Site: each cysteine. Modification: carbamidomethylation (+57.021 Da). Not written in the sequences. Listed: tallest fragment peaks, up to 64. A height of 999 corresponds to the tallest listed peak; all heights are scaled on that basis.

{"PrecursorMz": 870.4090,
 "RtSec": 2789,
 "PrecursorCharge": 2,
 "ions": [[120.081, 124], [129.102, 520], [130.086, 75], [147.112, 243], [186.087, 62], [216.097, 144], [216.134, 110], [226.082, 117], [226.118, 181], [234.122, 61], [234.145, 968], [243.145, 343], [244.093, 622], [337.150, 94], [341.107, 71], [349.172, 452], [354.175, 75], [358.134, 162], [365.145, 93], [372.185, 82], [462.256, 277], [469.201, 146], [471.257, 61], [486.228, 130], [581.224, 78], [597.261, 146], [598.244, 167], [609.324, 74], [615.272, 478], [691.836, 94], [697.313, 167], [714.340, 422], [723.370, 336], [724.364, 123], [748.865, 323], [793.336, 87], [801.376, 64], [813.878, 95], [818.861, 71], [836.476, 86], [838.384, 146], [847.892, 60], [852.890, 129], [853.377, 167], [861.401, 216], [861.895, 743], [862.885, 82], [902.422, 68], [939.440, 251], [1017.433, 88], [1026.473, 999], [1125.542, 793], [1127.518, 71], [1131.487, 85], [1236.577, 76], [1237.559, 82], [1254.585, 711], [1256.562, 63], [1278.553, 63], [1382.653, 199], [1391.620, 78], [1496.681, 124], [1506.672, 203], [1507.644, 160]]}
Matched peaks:
y1	147.11
y2	234.15
y3	349.17
y4	462.26
y5	609.32
y6	723.37
y7	838.38
y8	939.44
y9	1026.47
y10	1125.54
y11	1254.59
y12 2+	691.84
y13 2+	748.87
b2	244.09
b3	358.13
b4	486.23
b5	615.27
b6	714.34
b7	801.38
b8	902.42
b10	1131.49
b11	1278.55
b13	1506.67
y1-H2O	129.10
y1-NH3	130.09
y2-H2O	216.13
y11-H2O	1236.58
y11-NH3	1237.56
b2-H2O	226.08
b3-NH3	341.11
b4-NH3	469.20
b5-H2O	597.26
b5-NH3	598.24
b6-NH3	697.31
a2	216.10
prec-H2O 2+	861.40
prec-NH3 2+	861.90
internal NK	243.15
internal ENK-H2O	354.18
internal ENK	372.19
internal NKEV	471.26
immonium F	120.08
Candidate sequences:
1. NENKEVSTDNFLDSK, firm, 99%
PTMs: none
Chemical formula: C72H114N20O30
Theoretical neutral mass: 1738.8010 Da
Share of listed intensity explained: 84%
Backbone bonds with an ion: 13 of 14
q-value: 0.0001

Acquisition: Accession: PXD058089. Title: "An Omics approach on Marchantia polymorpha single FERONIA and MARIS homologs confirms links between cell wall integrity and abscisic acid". The sample originates from Marchantia polymorpha. Sample conditions: run type: fraction series; material: thallus with rhizoids; pooled conditions: Tak-1, Tak-2, Mpfer-1, Mpmri-1; extract: strong cation exchange fractionation; fraction: SCX fraction 5. The digesting enzyme was trypsin. Run on Q Exactive Plus, fragmented with HCD.